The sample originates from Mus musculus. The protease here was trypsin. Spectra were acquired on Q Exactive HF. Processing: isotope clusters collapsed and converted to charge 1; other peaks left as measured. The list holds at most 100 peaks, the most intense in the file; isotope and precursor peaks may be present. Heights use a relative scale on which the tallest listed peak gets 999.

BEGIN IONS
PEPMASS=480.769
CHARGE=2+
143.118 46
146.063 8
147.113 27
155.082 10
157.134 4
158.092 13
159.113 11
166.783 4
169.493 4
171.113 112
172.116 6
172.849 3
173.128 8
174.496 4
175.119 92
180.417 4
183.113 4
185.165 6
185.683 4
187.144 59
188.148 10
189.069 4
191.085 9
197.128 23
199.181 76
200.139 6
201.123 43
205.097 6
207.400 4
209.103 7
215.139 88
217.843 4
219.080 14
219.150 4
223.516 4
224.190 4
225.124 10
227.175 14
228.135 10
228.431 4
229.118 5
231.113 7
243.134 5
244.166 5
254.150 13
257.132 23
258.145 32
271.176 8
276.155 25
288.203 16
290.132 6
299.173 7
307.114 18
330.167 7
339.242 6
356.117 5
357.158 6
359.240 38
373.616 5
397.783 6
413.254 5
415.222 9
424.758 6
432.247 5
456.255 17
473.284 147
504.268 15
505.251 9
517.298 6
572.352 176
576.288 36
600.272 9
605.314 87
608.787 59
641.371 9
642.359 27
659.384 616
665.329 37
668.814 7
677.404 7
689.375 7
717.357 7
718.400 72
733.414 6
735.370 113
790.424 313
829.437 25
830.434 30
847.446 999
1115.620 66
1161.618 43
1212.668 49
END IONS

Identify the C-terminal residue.
Arginine, i.e. R.

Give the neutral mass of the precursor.
959.523 Da; that is (m/z − 1.00728) times 2.

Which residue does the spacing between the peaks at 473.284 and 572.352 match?
Taking the difference yields 99.068, in agreement with valine (V), residue mass 99.068.

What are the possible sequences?
IGMSVNALR
Confidence: confident

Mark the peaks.
a(2)	143.118
y(1)-NH3	158.092
b(2)	171.113
b(2) isotope	172.116
y(1)	175.119
int(GM)	189.069
int(MS-CO)	191.085
int(MS)	219.080
y(2)-NH3	271.176
y(2)	288.203
int(NAL)	299.173
y(3)	359.240
y(8)-H2O++	415.222
y(4)-NH3	456.255
y(4)	473.284
y(5)	572.352
y(6)-H2O	641.371
y(6)-NH3	642.359
y(6)	659.384
y(7)	790.424
y(8)-H2O	829.437
y(8)	847.446

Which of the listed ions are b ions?
b2.